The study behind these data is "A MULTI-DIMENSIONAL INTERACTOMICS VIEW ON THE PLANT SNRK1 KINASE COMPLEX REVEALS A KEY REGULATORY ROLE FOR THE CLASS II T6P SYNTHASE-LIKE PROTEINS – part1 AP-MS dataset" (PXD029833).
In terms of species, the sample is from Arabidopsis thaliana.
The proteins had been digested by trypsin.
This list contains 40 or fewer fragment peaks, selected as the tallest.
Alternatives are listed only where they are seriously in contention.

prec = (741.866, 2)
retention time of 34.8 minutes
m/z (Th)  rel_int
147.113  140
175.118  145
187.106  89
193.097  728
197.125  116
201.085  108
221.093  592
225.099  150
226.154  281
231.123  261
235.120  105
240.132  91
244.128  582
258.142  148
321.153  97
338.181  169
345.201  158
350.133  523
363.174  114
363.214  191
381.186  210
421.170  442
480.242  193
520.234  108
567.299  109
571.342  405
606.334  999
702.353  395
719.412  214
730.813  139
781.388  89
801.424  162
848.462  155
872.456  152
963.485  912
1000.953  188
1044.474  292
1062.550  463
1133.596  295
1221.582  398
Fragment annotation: 244.128: y2 +PQ | 381.186: y3 +H | 606.334: y5 +PK | 719.412: y6 +I | 848.462: y7 +E | 963.485: y8 +D | 1062.550: y9 +V | 1133.596: y10 +A | 567.299: y10++ | 221.093: b2 +GY | 350.133: b3 +E | 421.170: b4 +A | 520.234: b5 +V | 363.174: y3-H2O | 1221.582: b11-H2O | 193.097: a2 | 201.085: int EA | 226.154: int PK | 235.120: int HP | 363.214: int PKH
Best candidate: GYEAVDEIPKHPQ (99%)
Mods: none | Elemental formula: C66H99N17O22 | Calculated mass: 1481.7151 Da | Matched intensity: 68% | Backbone bonds with an ion: 9 of 12 | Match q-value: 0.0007 | Residues the ladder does not order: G1-Y2, P9-K10, P12-Q13